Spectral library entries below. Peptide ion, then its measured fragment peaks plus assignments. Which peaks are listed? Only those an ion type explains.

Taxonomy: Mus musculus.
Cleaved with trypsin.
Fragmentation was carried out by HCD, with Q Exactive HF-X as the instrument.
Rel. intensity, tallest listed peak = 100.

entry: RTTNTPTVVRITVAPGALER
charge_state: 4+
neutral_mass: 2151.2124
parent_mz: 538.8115
peak_list:
  - [175.1190, 25.4, "y_1"]
  - [321.6819, 74.1, "y_6^2"]
  - [339.2019, 13.3, "internal PGAL"]
  - [473.2424, 27.9, "b_4"]
  - [488.2872, 11.1, "y_4"]
  - [545.3040, 75.0, "y_5"]
  - [574.2935, 25.1, "b_5"]
  - [641.3858, 12.2, "y_12^2"]
  - [642.3582, 100.0, "y_6"]
  - [670.8860, 22.4, "b_12^2"]
  - [690.9227, 14.7, "y_13^2"]
  - [720.4265, 40.2, "b_13^2"]
  - [741.4500, 24.2, "y_14^2"]
  - [746.9362, 18.1, "b_14-18^2"]
  - [755.9390, 58.2, "b_14^2"]
  - [780.9671, 10.9, "y_15-18^2"]
  - [789.9702, 40.1, "y_15^2"]
  - [790.4755, 49.9, "y_15^2 M+1"]
  - [831.4809, 20.4, "y_16-18^2"]
Confidence: 0.99

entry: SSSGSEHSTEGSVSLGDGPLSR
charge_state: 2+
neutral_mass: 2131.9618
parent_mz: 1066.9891
peak_list:
  - [175.1190, 7.3, "y_1"]
  - [262.1510, 4.9, "y_2"]
  - [267.1094, 2.2, "internal EH"]
  - [472.2882, 4.4, "y_4"]
  - [517.1907, 2.9, "b_6-18"]
  - [529.3089, 100.0, "y_5"]
  - [654.2515, 5.2, "b_7-18"]
  - [672.2578, 28.7, "b_7"]
  - [701.3573, 23.6, "y_7"]
  - [731.2967, 3.6, "a_8"]
  - [741.2771, 5.2, "b_8-18"]
  - [759.2883, 18.8, "b_8"]
  - [790.8881, 5.1, "y_16-18^2"]
  - [799.8923, 23.0, "y_16^2"]
  - [814.4448, 9.6, "y_8"]
  - [842.3271, 6.5, "b_9-18"]
  - [855.4019, 2.3, "y_17-18^2"]
  - [860.3383, 7.7, "b_9"]
  - [864.4163, 4.0, "y_17^2"]
  - [901.4715, 31.1, "y_9"]
  - [907.9261, 3.7, "y_18^2"]
  - [971.3737, 6.7, "b_10-18"]
  - [979.9613, 9.2, "y_20^2"]
  - [989.3788, 17.1, "b_10"]
  - [1000.5433, 8.8, "y_10"]
  - [1014.4679, 3.1, "y_21-18^2"]
  - [1023.4662, 2.5, "y_21^2"]
  - [1046.4044, 6.7, "b_11"]
  - [1057.9828, 43.2, "prec-18^2"]
  - [1087.5675, 7.2, "y_11"]
  - [1115.4191, 3.6, "b_12-18"]
  - [1133.4315, 7.7, "b_12"]
  - [1144.5952, 33.6, "y_12"]
  - [1214.4901, 9.6, "b_13-18"]
  - [1232.5056, 11.6, "b_13"]
  - [1273.6345, 15.9, "y_13"]
  - [1301.5194, 3.0, "b_14-18"]
  - [1319.5288, 5.5, "b_14"]
  - [1374.6844, 21.7, "y_14"]
  - [1414.6060, 4.8, "b_15-18"]
  - [1432.6140, 5.4, "b_15"]
  - [1443.7140, 3.6, "y_15-18"]
  - [1461.7184, 39.3, "y_15"]
  - [1586.6482, 4.5, "b_17-18"]
  - [1598.7780, 10.8, "y_16"]
  - [1604.6659, 28.7, "b_17"]
  - [1661.6772, 2.6, "b_18"]
Confidence: 0.99